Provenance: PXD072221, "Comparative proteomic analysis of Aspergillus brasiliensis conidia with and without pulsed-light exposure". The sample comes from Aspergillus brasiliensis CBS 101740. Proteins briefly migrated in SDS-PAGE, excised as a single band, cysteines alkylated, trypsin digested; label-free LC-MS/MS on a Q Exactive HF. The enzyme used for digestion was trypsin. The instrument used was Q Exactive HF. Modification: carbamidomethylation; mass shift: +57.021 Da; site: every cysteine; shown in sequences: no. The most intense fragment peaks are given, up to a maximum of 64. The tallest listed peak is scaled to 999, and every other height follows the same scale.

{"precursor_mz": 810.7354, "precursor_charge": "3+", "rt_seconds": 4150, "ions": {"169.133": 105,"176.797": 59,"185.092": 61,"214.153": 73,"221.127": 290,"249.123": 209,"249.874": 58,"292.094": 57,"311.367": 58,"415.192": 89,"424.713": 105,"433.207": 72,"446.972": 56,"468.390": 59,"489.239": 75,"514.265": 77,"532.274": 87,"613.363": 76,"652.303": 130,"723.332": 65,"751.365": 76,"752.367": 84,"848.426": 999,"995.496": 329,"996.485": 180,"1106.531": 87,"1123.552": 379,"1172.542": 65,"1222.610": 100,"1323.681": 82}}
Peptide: TFTTVVDNQTTVQFPVYQGER
Confidence: highly likely
Precursor error: -0.8 ppm
Cleavages seen: 9 of 20
Protein: Endoplasmic reticulum chaperone BIP (ASPBRDRAFT_42852, A0A1L9UIM5)
Protein positions: 432-452
Stretches of unproven order: T1-F2, T3-T10, Q18-R21
Labelled peaks:
| m/z | ion |
|---|---|
| 489.239 | y_4 |
| 652.303 | y_5 |
| 751.365 | y_6 |
| 848.426 | y_7 |
| 424.713 | y_7++ |
| 995.496 | y_8 |
| 1123.552 | y_9 |
| 1222.610 | y_10 |
| 1323.681 | y_11 |
| 249.123 | b_2 |
| 1106.531 | y_9-NH3 |
| 433.207 | b_4-H2O |
| 532.274 | b_5-H2O |
| 221.127 | a_2 |